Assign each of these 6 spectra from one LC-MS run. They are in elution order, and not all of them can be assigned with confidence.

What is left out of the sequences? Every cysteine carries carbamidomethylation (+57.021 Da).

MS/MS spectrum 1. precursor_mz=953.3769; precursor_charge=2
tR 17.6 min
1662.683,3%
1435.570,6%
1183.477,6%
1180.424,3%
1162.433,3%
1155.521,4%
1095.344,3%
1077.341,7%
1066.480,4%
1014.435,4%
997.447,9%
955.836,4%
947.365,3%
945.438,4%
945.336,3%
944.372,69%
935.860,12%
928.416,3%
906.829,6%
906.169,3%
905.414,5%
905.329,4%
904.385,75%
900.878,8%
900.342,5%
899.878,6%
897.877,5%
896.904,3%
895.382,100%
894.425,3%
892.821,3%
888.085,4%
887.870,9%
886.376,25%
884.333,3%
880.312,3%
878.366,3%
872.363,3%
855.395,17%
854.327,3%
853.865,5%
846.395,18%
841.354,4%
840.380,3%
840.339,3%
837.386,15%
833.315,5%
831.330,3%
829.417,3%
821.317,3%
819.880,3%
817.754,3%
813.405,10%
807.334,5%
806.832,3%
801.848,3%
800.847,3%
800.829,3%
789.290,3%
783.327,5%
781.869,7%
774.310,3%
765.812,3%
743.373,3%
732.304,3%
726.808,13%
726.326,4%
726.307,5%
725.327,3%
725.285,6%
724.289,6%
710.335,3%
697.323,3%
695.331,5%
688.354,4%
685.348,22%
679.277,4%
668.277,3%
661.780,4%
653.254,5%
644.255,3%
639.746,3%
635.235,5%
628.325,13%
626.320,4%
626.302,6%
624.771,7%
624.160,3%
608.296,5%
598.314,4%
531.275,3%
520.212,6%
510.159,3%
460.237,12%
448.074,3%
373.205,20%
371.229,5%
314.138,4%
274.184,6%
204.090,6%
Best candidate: ELKS[+79.9663]DASS[+79.9663]DQGPASPEK
Confidence: moderate
Runners-up: ELKS[+79.9663]DAS[+79.9663]SDQGPASPEK (very low)
Too few site-determining ions to place the modification firmly.
Annotation, taking the likeliest candidate:
371.229 → b3
373.205 → y3
460.237 → y4
520.212 → b4-18
531.275 → y5
626.320 → b6-98
628.325 → y6
635.235 → b5-18
653.254 → b5
685.348 → y7
724.289 → b6
783.327 → y15-98(2+)
813.405 → y8
831.330 → b16-98(2+)
880.312 → b16(2+)
904.385 → precursor-98(2+)
944.372 → precursor-18(2+)
997.447 → y10-98
1155.521 → y12-98
1435.570 → b14-98

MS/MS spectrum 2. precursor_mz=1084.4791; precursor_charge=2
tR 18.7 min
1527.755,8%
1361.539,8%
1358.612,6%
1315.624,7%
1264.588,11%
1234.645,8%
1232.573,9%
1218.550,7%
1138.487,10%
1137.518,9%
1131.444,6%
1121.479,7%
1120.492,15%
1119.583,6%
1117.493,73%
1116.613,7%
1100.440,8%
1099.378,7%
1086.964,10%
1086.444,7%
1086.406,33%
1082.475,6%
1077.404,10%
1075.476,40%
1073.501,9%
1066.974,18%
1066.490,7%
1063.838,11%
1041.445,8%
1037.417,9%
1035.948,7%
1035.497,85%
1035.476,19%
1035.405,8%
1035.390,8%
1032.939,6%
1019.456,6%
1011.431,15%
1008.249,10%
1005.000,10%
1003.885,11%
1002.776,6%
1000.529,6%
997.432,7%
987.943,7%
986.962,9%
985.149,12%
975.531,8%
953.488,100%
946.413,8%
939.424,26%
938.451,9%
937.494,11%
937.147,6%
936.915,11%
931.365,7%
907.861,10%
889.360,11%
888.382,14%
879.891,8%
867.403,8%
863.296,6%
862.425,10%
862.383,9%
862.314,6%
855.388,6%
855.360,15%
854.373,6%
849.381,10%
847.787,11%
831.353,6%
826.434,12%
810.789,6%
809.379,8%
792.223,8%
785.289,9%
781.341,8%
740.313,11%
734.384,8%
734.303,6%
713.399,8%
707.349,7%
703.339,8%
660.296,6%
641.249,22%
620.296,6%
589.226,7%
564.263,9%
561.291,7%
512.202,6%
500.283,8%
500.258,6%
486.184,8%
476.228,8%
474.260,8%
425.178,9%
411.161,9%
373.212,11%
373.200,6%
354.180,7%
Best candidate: GHTDTEGRPPS[+79.9663]PPPTSTPEK
Confidence: very high
Chemical formula: C88H139N26O36P | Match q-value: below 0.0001
Annotation:
373.212 → y3
411.161 → b4
474.260 → y4
512.202 → b5
561.291 → y5
641.249 → b6
849.381 → b17-98(2+)
854.373 → b8
936.915 → y17(2+)
938.451 → y18-98(2+)
953.488 → y9
1011.431 → b19(2+)
1035.497 → precursor-98(2+)
1075.476 → precursor-18(2+)
1117.493 → b11-98
1119.583 → y11-98
1120.492 → y10

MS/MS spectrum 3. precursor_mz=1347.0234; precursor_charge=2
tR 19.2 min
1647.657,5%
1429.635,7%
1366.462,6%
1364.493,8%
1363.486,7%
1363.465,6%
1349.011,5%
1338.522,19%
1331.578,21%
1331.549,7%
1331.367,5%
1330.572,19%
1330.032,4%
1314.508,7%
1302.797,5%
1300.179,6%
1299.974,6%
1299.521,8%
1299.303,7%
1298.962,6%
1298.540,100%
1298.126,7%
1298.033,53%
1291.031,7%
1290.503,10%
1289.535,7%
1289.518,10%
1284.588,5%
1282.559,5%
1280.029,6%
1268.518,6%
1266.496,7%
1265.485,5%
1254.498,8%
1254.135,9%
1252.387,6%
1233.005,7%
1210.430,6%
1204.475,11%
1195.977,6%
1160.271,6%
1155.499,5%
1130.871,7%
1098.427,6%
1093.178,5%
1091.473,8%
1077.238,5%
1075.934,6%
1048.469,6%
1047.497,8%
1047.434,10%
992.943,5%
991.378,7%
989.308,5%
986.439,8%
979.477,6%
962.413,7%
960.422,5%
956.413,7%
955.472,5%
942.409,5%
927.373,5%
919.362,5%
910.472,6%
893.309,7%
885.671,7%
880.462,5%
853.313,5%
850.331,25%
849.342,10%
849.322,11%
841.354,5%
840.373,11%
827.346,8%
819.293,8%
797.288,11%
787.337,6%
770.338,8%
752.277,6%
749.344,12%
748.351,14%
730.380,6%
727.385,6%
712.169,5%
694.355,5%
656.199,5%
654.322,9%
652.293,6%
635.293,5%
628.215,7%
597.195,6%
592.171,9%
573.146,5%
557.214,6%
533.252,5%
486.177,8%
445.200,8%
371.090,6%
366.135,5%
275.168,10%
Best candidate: GGGDEESGEHT[+79.9663]QVPADSPDSQEEQK
Confidence: moderate
Runners-up: GGGDEES[+79.9663]GEHTQVPADSPDSQEEQK (very low)
Too few site-determining ions to place the modification firmly.
Annotation, taking the likeliest candidate:
275.168 → y2
533.252 → y4
748.351 → y6
770.338 → y14-18(2+)
942.409 → y8-18
960.422 → y8
1047.434 → y9
1265.485 → b13-98
1266.496 → b13-98 iso1
1298.033 → precursor-98(2+)
1298.540 → precursor-98(2+) iso1
1330.572 → y12
1331.578 → y12 iso1
1338.522 → precursor-17(2+)
1363.486 → b13
1364.493 → b13 iso1
1429.635 → y13

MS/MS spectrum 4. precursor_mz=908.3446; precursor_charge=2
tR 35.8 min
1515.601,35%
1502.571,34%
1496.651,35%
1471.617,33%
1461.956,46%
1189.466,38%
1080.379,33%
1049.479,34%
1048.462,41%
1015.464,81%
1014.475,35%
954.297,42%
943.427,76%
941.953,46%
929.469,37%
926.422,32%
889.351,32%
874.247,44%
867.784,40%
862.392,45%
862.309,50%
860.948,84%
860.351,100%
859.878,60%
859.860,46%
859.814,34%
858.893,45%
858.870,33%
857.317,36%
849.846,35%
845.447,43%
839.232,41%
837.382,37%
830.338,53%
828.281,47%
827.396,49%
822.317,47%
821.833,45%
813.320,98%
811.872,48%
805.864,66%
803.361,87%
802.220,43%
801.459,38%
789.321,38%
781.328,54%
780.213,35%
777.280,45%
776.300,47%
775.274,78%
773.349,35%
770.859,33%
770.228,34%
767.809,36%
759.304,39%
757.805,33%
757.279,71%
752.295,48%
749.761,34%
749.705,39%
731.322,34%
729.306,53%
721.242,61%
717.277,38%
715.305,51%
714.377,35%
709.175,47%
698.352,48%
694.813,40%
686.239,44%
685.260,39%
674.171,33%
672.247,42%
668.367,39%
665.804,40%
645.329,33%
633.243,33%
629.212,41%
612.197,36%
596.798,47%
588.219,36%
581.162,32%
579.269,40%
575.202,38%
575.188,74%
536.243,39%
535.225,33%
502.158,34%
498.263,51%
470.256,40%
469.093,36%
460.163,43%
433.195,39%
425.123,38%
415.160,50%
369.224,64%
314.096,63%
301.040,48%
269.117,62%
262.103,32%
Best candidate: S[+79.9663]PQGPSPVLAEDS[+79.9663]EGEG
Confidence: low
Runners-up: SPQGPS[+79.9663]PVLAEDS[+79.9663]EGEG (low)
Too few site-determining ions to place the modification firmly.
Annotation, taking the likeliest candidate:
262.103 → y3
460.163 → y5-98
536.243 → b6-98
575.188 → y6-98
775.274 → y8-98
802.220 → y7
813.320 → b8-17
830.338 → b8
845.447 → b9-98
943.427 → b9
1014.475 → b10

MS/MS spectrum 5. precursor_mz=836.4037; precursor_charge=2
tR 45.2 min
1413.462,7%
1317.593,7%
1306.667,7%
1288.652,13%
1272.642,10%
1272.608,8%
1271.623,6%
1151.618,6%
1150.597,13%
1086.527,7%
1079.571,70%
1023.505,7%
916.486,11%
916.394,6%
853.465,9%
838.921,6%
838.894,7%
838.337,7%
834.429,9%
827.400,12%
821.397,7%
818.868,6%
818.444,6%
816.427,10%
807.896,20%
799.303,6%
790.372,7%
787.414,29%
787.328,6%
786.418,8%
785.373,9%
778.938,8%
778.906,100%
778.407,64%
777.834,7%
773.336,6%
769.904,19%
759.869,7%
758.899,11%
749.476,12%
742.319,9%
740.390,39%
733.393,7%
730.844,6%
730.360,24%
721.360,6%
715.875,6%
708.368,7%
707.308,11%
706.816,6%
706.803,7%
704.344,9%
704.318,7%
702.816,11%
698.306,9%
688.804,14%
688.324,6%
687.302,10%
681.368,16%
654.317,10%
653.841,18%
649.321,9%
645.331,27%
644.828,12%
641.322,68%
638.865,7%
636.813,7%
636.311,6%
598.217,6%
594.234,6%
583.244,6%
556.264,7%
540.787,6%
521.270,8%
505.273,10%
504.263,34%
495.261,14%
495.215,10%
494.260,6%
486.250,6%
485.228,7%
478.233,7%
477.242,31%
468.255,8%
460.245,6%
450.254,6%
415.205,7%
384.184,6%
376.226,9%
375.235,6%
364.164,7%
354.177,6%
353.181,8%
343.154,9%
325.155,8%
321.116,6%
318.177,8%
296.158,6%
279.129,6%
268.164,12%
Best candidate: GPLSS[+79.9663]APEIVHEDLK
Confidence: moderate
Runners-up: GPLS[+79.9663]SAPEIVHEDLK (very low)
Too few site-determining ions to place the modification firmly.
Annotation, taking the likeliest candidate:
268.164 → b3
486.250 → y4-18
495.215 → int. HEDL
495.261 → b6-98
504.263 → y4
641.322 → y5
653.841 → y12-98(2+)
702.816 → y12(2+)
706.803 → b13(2+)
707.308 → b13(2+) iso1
721.360 → b8-98
740.390 → y6
758.899 → y14-98(2+)
787.414 → precursor-98(2+)
807.896 → y14(2+)
827.400 → precursor-18(2+)
834.429 → b9-98
853.465 → y7
1079.571 → y9
1150.597 → y10
1306.667 → y12-98
1317.593 → y11

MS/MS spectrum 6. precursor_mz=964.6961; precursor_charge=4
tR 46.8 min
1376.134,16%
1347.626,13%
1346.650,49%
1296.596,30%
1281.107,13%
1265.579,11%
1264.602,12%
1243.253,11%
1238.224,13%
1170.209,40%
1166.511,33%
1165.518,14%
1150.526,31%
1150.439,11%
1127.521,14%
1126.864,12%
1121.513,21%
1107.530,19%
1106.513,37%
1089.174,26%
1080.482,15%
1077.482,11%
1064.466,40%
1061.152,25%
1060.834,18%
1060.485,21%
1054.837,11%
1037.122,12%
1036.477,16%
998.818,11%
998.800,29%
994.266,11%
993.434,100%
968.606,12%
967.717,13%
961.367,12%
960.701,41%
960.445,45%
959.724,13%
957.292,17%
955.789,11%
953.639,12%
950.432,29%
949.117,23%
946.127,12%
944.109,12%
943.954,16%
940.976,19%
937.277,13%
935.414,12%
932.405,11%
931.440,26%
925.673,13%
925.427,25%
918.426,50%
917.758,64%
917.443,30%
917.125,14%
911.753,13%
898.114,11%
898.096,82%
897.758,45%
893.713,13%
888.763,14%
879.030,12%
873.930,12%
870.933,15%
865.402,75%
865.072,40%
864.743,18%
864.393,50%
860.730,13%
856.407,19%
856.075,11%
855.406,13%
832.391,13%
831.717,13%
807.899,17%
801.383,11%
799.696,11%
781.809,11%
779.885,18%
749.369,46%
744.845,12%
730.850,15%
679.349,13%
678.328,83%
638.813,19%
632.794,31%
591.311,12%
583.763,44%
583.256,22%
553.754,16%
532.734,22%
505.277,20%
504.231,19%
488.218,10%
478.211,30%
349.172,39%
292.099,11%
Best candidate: T[+79.9663]PSRLSDGLVPSQGNIEHSADGPPVVTAEDASLEDSK
Confidence: low
Runners-up: TPSRLS[+79.9663]DGLVPSQGNIEHSADGPPVVTAEDASLEDSK (very low); TPS[+79.9663]RLSDGLVPSQGNIEHSADGPPVVTAEDASLEDSK (very low)
Too few site-determining ions to place the modification firmly.
Annotation, taking the likeliest candidate:
349.172 → y3
478.211 → y4
488.218 → y9-18(2+)
504.231 → b9(2+)
532.734 → y10(2+)
583.256 → y11(2+)
632.794 → y12(2+)
678.328 → y6
730.850 → y14(2+)
749.369 → y7
807.899 → y16(2+)
831.717 → b24(3+)
856.075 → y25(3+)
856.407 → y17-18(2+)
864.393 → y8
864.743 → b25(3+)
865.072 → b25(3+) iso1
865.402 → y17(2+)
897.758 → b26(3+)
898.096 → b26(3+) iso1
917.443 → y27(3+)
931.440 → b27(3+)
960.445 → precursor-17(4+)
960.701 → precursor-17(4+) iso1
993.434 → y9
1036.477 → b30(3+)
1064.466 → y10
1077.482 → y21(2+)
1089.174 → b32(3+)
1106.513 → b10
1121.513 → b21(2+)
1126.864 → b33(3+)
1165.518 → y11
1264.602 → y12
1296.596 → b25(2+)
1346.650 → y13-17

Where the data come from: Source species: Homo sapiens. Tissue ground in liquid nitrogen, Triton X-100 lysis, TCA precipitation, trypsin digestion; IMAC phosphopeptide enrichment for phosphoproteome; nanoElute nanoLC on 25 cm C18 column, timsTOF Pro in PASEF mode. The protease here was trypsin.